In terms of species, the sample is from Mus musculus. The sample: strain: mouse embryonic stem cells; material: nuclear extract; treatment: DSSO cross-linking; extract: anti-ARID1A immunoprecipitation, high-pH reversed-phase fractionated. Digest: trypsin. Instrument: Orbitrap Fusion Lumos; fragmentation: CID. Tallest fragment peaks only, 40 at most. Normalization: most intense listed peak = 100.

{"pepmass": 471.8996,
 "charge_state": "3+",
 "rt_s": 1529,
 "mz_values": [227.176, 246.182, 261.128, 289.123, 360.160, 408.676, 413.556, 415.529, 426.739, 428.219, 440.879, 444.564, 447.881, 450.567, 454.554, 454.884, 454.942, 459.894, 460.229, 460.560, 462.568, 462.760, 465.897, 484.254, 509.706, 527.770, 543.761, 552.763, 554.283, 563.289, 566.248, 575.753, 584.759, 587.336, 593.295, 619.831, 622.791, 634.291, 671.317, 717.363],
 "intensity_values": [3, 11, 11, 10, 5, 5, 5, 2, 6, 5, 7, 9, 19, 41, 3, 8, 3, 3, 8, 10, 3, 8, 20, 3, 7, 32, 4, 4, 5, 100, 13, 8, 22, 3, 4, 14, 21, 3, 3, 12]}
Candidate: [+27.9949]-M[+15.9949]IASDSHRPEVK
ID confidence: 0.90
Other possibilities: none
Modified residues: formylation on the N-terminus and oxidation on M1; Molecular formula: C58H96N18O21S; Matched intensity: 64%; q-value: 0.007; Protein: Bcl-2-associated transcription factor 1 (Bclaf1, Q8K019); Protein positions: 535-546; Taxon: Mus musculus; Observed mass: 1412.677 Da; Order not shown by the fragments: S6-E10
Peaks accounted for:
m/z 246.182: y2
m/z 426.739: y7^2+
m/z 484.254: y8^2+
m/z 527.770: y9^2+
m/z 563.289: y10^2+
m/z 619.831: y11^2+
m/z 413.556: y11^3+
m/z 289.123: b2
m/z 360.160: b3
m/z 584.759: b10^2+
m/z 634.291: b11^2+
m/z 554.283: y10-H2O^2+
m/z 575.753: b10-H2O^2+
m/z 261.128: a2
m/z 450.567: prec-CH4SO^3+
m/z 465.897: prec-H2O^3+